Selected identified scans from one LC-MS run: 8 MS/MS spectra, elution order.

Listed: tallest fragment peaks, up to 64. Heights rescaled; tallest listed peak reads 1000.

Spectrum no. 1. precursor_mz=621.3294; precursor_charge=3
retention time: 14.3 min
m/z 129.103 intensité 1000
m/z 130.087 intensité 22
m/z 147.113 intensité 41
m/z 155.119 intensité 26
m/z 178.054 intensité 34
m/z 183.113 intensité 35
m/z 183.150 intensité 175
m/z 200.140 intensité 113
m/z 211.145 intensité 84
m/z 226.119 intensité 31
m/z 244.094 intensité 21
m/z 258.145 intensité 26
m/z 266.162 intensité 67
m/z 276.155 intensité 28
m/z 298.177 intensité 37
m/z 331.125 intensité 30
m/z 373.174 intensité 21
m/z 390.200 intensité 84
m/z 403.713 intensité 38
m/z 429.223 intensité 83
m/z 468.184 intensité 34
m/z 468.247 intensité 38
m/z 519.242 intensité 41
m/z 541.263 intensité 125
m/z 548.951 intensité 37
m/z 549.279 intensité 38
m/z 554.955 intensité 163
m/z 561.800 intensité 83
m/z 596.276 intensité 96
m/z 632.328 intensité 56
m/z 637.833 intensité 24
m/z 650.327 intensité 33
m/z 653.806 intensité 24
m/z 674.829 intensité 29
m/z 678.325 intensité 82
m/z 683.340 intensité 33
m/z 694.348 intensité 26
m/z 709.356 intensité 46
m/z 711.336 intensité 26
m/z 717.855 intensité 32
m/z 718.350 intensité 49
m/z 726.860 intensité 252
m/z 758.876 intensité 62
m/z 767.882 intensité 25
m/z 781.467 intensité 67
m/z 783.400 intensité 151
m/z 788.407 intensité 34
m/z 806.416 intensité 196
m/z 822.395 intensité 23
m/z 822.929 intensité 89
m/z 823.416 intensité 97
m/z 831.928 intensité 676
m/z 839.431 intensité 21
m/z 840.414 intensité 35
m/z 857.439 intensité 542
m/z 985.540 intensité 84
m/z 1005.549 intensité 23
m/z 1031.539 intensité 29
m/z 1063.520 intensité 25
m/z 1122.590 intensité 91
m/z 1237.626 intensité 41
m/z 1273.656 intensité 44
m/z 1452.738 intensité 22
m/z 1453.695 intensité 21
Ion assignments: y1 at 147.113, y2 at 276.155, y3 at 390.200, y4 at 519.242, y5 at 632.328, y7 at 857.439, y7(2+) at 429.223, y8 at 985.540, y9 at 1122.590, y9(2+) at 561.800, y10 at 1237.626, y11(2+) at 683.340, y12(2+) at 726.860, y13(2+) at 783.400, y14(2+) at 831.928, y14(3+) at 554.955, b2 at 200.140, b9 at 1005.549, y1-H2O at 129.103, y1-NH3 at 130.087, y2-H2O at 258.145, y3-NH3 at 373.174, y7-H2O at 839.431, y7-NH3 at 840.414, y11-NH3(2+) at 674.829, y12-H2O(2+) at 717.855, y12-NH3(2+) at 718.350, y14-H2O(2+) at 822.929, y14-NH3(2+) at 823.416, b2-NH3 at 183.113, int. PL-CO at 183.150, int. PL at 211.145, int. PQ at 226.119, int. QD at 244.094, int. HK at 266.162, int. PLS at 298.177, int. SQD at 331.125, int. SQDH at 468.184, int. PQLE at 468.247, int. PLSQD at 541.263, int. PLSQDH at 678.325, int. PQLENE at 711.336
Ranking:
- AKPLSQDHKPQLENEK	0.99
Modified residues: none
Explained intensity: 83%
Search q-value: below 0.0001
Precursor neutral mass: 1860.966 Da

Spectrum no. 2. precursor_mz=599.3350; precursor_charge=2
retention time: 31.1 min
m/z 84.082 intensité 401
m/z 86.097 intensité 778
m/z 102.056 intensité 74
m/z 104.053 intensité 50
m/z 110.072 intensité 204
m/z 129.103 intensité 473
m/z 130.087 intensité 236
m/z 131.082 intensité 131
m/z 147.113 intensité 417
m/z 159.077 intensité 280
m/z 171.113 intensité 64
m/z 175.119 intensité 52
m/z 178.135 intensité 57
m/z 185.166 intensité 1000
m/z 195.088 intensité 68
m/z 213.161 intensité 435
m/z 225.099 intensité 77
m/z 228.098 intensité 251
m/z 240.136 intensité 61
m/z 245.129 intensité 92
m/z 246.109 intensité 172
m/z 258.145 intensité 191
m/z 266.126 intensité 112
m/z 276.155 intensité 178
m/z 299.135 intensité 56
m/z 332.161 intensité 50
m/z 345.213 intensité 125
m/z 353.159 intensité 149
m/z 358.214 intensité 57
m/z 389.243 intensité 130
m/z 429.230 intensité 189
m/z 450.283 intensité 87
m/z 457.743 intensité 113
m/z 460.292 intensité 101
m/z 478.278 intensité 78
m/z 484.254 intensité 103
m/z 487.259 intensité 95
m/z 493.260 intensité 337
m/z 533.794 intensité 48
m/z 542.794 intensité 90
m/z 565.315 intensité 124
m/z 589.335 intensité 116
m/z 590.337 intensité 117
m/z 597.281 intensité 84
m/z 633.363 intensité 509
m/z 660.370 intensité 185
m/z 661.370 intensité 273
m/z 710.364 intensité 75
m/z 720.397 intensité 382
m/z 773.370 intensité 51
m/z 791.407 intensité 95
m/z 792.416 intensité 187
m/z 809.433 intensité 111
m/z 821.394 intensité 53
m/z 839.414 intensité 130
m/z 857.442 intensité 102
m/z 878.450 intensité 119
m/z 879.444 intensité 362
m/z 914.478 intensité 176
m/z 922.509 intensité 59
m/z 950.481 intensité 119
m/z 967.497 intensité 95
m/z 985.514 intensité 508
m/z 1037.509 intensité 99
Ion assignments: y1 at 147.113, y2 at 276.155, y3 at 389.243, y5 at 633.363, y6 at 720.397, y7 at 857.442, y7(2+) at 429.230, y8 at 914.478, y8(2+) at 457.743, y9 at 985.514, y9(2+) at 493.260, y10(2+) at 542.794, b2 at 213.161, b5 at 478.278, b6 at 565.315, b8 at 809.433, b9 at 922.509, y1-H2O at 129.103, y1-NH3 at 130.087, y2-H2O at 258.145, y9-H2O at 967.497, y9-H2O(2+) at 484.254, y10-H2O(2+) at 533.794, a2 at 185.166, a5 at 450.283, p-H2O(2+) at 590.337, int. VA at 171.113, int. GH at 195.088, int. HS at 225.099, int. PF at 245.129, int. AGH at 266.126, int. SPF at 332.161, int. AGHS at 353.159, int. PFL at 358.214, int. PFLE at 487.259, immonium K-NH3 at 84.082, immonium L/I at 86.097, immonium E at 102.056, immonium H at 110.072
Ranking:
- LVAGHSPFLEK	0.99
Modified residues: none
Explained intensity: 72%
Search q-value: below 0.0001
Precursor neutral mass: 1196.655 Da
Further peaks fit a co-eluting peptide: TGSASMAEALTR (2+, m/z 597.79): b2 at 159.077, y1 at 175.119, b3 at 246.109, y4 at 460.292, y5 at 589.335, y6 at 660.370, y7 at 791.407

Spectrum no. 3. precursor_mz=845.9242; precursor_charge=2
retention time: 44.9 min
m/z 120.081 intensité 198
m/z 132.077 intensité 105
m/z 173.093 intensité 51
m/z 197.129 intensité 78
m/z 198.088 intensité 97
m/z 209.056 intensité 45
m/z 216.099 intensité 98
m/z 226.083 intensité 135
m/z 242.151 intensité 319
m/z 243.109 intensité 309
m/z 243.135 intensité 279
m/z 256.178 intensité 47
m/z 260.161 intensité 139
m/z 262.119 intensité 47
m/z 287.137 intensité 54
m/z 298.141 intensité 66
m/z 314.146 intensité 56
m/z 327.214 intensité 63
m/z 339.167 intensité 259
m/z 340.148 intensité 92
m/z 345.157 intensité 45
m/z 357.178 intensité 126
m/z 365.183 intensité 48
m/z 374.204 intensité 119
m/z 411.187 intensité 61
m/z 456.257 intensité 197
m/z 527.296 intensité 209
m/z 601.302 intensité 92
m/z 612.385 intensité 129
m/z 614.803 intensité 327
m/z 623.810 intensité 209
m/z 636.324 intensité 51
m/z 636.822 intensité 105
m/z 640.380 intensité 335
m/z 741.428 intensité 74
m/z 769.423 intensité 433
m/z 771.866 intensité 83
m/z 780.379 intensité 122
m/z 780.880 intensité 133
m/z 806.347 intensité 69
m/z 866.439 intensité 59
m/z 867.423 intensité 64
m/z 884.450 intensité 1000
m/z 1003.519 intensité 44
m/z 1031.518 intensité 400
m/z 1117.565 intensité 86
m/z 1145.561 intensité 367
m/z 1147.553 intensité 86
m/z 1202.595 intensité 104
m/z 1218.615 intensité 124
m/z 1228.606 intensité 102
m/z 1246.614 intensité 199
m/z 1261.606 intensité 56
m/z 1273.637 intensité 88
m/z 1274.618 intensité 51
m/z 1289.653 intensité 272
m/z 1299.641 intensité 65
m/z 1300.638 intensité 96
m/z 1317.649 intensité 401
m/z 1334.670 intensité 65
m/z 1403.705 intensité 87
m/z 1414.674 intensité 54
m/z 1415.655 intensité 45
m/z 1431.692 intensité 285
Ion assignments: y2 at 260.161, y3 at 374.204, b2 at 256.178, b3 at 327.214, b4 at 456.257, b5 at 527.296, b6 at 640.380, b7 at 769.423, b8 at 884.450, b9 at 1031.518, b10 at 1145.561, b11 at 1246.614, b11(2+) at 623.810, b12 at 1317.649, b13 at 1431.692, b14(2+) at 780.379, y2-H2O at 242.151, y2-NH3 at 243.135, y3-NH3 at 357.178, b8-H2O at 866.439, b8-NH3 at 867.423, b11-H2O at 1228.606, b11-H2O(2+) at 614.803, b12-H2O at 1299.641, b13-NH3 at 1414.674, b14-NH3(2+) at 771.866, a6 at 612.385, a7 at 741.428, a9 at 1003.519, a10 at 1117.565, a11 at 1218.615, a12 at 1289.653, a13 at 1403.705, int. TA at 173.093, int. NT-H2O at 198.088, int. NT at 216.099, int. NQ at 243.109, int. FN at 262.119, int. NTA at 287.137, int. ANQ at 314.146, immonium F at 120.081, b14(2+) isotope at 780.880, b12-H2O isotope at 1300.638
Ranking:
- RVAEALEDFNTANQL	0.99
Modified residues: none
Explained intensity: 82%
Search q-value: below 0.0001
Precursor neutral mass: 1689.834 Da

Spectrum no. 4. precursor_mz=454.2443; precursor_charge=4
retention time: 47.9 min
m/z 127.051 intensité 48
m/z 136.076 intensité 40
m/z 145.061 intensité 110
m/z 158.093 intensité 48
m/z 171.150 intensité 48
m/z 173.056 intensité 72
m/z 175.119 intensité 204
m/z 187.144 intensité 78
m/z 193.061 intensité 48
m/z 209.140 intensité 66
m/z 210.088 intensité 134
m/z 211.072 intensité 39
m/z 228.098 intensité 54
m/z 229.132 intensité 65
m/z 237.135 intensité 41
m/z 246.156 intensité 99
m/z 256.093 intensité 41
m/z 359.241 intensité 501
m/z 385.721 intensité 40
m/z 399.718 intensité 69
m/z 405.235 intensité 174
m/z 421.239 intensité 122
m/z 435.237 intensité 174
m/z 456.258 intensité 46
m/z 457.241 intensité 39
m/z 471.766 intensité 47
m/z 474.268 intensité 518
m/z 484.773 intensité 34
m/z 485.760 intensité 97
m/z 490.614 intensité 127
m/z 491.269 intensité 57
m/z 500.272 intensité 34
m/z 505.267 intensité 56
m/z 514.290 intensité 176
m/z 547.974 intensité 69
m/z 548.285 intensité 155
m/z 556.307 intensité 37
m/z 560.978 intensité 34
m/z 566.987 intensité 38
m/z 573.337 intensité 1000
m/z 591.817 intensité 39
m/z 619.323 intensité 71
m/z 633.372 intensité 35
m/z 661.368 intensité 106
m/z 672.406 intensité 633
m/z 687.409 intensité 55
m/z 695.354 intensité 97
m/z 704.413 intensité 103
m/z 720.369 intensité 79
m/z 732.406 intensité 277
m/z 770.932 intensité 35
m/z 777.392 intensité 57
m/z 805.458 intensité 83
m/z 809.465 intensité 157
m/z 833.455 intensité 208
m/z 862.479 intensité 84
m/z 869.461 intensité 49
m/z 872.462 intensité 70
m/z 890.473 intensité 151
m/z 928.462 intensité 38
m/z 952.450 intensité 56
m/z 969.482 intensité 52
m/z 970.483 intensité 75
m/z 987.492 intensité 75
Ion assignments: y1 at 175.119, y2 at 246.156, y3 at 359.241, y4 at 474.268, y5 at 573.337, y6 at 672.406, y7 at 809.465, y7(2+) at 405.235, y12(3+) at 490.614, y13(2+) at 770.932, y13(3+) at 514.290, y14(3+) at 547.974, y15(3+) at 566.987, b2 at 173.056, y1-NH3 at 158.093, y2-NH3 at 229.132, y4-H2O at 456.258, y4-NH3 at 457.241, y5-NH3 at 556.307, y10-H2O(2+) at 591.817, b3-H2O at 256.093, b9-H2O at 987.492, a2 at 145.061, int. HV-CO at 209.140, int. HV at 237.135, int. IRDY at 548.285, immonium Y at 136.076
Ranking:
- DGTAIRDYIHVVDLAR	0.99
Modified residues: none
Explained intensity: 61%
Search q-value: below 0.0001
Precursor neutral mass: 1812.948 Da

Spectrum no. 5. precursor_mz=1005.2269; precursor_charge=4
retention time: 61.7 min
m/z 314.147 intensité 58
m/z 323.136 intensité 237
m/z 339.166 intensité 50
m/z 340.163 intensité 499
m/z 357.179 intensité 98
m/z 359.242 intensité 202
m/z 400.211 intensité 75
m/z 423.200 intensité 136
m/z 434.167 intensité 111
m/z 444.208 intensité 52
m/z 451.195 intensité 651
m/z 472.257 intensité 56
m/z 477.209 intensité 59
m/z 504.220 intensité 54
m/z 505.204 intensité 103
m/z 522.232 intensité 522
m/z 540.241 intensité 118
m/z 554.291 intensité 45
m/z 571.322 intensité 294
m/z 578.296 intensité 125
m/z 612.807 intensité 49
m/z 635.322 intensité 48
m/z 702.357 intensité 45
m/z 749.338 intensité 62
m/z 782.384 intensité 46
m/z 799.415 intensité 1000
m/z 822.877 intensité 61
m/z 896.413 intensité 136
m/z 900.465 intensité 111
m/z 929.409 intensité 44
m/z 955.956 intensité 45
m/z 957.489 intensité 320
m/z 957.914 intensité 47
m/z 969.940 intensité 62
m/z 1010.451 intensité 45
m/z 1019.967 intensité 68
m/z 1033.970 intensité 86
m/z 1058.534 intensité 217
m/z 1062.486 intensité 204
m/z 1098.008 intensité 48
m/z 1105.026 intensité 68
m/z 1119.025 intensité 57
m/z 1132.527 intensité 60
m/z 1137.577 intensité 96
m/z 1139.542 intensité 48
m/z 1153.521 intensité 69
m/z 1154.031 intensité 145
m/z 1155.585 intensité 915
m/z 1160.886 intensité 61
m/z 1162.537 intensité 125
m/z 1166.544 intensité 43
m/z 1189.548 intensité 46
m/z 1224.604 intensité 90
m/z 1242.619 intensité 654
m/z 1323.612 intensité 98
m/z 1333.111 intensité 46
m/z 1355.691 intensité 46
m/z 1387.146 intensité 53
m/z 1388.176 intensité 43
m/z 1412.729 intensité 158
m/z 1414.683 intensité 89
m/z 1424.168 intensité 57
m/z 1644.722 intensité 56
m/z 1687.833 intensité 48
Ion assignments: y3 at 359.242, y5 at 571.322, y6 at 702.357, y7 at 799.415, y7(2+) at 400.211, y8 at 900.465, y9 at 957.489, y10 at 1058.534, y11 at 1155.585, y11(2+) at 578.296, y12 at 1242.619, y13 at 1355.691, y14 at 1412.729, y16 at 1687.833, y25(2+) at 1387.146, b5 at 540.241, y5-NH3 at 554.291, y7-NH3 at 782.384, y11-H2O at 1137.577, y12-H2O at 1224.604, y12-H2O(2+) at 612.807, b3-H2O at 323.136, b4-H2O at 451.195, b5-H2O at 522.232, b18-NH3(2+) at 1010.451, int. NQA at 314.147, int. PNQ at 340.163, int. PTGT at 357.179, int. PIFN at 472.257, int. PIFNY at 635.322
Ranking:
- EPNQAPIFNYASMAHNNHFFFQGISPTGTPMPDALR	0.90
Modified residues: none
Explained intensity: 73%
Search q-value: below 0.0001
Precursor neutral mass: 4016.878 Da

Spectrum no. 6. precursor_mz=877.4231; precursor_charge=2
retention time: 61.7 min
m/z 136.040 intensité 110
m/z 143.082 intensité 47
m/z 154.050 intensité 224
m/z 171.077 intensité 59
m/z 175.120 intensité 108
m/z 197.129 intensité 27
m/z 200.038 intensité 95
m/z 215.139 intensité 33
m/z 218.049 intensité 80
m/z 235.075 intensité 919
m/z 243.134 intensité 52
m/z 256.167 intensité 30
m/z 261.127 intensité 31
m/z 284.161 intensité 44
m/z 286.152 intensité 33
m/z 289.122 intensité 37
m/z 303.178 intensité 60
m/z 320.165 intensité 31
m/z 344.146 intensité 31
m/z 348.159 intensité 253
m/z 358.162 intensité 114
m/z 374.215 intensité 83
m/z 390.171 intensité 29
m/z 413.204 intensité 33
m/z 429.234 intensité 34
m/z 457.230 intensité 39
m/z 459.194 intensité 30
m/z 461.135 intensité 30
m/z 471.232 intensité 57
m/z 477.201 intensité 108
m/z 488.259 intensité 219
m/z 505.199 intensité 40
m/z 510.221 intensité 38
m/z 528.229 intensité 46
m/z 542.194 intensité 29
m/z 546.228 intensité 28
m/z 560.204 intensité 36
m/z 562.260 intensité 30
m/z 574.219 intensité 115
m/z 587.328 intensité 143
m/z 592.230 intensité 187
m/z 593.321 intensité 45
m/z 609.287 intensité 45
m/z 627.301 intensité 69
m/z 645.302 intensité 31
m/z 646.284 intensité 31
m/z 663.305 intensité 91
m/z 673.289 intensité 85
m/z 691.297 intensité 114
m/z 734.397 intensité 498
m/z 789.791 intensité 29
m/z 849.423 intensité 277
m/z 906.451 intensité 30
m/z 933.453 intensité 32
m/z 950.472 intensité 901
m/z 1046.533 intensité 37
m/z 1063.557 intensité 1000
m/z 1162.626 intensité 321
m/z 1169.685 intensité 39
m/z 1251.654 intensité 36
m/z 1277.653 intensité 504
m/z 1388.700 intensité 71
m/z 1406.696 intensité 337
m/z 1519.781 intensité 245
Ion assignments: y1 at 175.120, y2 at 303.178, y3 at 374.215, y4 at 488.259, y5 at 587.328, y6 at 734.397, y7 at 849.423, y8 at 950.472, y9 at 1063.557, y10 at 1162.626, y11 at 1277.653, y12 at 1406.696, y13 at 1519.781, b2 at 235.075, b3 at 348.159, b4 at 477.201, b5 at 592.230, b6 at 691.297, y2-NH3 at 286.152, y4-NH3 at 471.232, y8-NH3 at 933.453, y9-NH3 at 1046.533, b2-CH4SO at 171.077, b3-CH4SO at 284.161, b4-CH4SO at 413.204, b4-H2O at 459.194, b5-CH4SO at 528.229, b5-H2O at 574.219, b6-CH4SO at 627.301, b6-H2O at 673.289, a3 at 320.165, a6 at 663.305, int. IT-H2O at 197.129, int. IT at 215.139, int. IE at 243.134, int. M(+15.99)I at 261.127, int. EDV at 344.146, int. IED at 358.162, int. M(+15.99)IE at 390.171, int. DVIT at 429.234, int. IEDV at 457.230, int. M(+15.99)IED at 505.199
Ranking:
- SM(+15.99)IEDVITDFVNAQR	0.99
Modified residues: oxidation on M2
Explained intensity: 86%
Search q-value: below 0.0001
Precursor neutral mass: 1752.832 Da

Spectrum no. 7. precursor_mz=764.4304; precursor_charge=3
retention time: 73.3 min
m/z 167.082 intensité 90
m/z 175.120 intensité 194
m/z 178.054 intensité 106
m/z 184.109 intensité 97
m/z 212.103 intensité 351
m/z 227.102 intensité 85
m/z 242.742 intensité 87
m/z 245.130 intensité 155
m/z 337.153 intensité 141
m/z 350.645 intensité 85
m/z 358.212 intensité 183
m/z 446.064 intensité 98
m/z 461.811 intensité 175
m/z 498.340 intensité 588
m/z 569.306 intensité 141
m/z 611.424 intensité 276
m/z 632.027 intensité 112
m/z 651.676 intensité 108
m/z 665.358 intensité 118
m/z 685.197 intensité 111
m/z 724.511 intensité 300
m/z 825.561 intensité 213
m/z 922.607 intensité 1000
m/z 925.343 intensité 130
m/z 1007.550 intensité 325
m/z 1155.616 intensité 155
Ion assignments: y1 at 175.120, y4 at 498.340, y5 at 611.424, y6 at 724.511, y7 at 825.561, y8 at 922.607, y8(2+) at 461.811, int. PN-CO at 184.109, int. PN at 212.103, int. PF at 245.130, int. PFL at 358.212, int. PNPFL at 569.306
Ranking:
- TTPNPFLLAADNNPTLLPLLR	0.90
Modified residues: none
Explained intensity: 68%
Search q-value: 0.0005
Precursor neutral mass: 2290.269 Da

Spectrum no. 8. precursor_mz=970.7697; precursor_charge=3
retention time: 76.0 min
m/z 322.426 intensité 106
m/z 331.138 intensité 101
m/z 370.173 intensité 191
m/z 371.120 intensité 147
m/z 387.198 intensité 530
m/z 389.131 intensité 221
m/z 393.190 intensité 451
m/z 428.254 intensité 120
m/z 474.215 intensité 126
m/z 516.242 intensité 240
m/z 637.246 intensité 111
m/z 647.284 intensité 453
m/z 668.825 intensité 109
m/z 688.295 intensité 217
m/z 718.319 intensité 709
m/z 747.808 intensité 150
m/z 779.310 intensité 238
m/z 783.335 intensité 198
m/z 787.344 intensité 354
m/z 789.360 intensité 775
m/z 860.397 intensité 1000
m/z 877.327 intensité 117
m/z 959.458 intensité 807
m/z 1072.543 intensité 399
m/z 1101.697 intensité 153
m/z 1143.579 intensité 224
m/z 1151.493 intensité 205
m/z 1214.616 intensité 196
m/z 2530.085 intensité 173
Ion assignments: y3 at 387.198, y4 at 516.242, y5 at 647.284, y6 at 718.319, y7 at 789.360, y8 at 860.397, y9 at 959.458, y10 at 1072.543, y11 at 1143.579, y12 at 1214.616, b4 at 389.131, b8 at 787.344, y3-NH3 at 370.173, b4-H2O at 371.120
Ranking:
- DSEGIDAVC(+57.02)GFSQGAAMAALVAAAMEPDR	0.90
Modified residues: carbamidomethylation on C9
Explained intensity: 71%
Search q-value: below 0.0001
Precursor neutral mass: 2909.287 Da

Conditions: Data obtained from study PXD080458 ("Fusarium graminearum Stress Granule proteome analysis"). The sample comes from Fusarium graminearum. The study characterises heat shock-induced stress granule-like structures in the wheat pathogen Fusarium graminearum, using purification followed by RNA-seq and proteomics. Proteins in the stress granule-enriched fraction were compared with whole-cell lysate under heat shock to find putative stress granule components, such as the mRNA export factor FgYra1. Conditions of this sample: extract: stress granule-enriched fraction. Protease for the digest: trypsin. The instrument in this experiment was Q Exactive.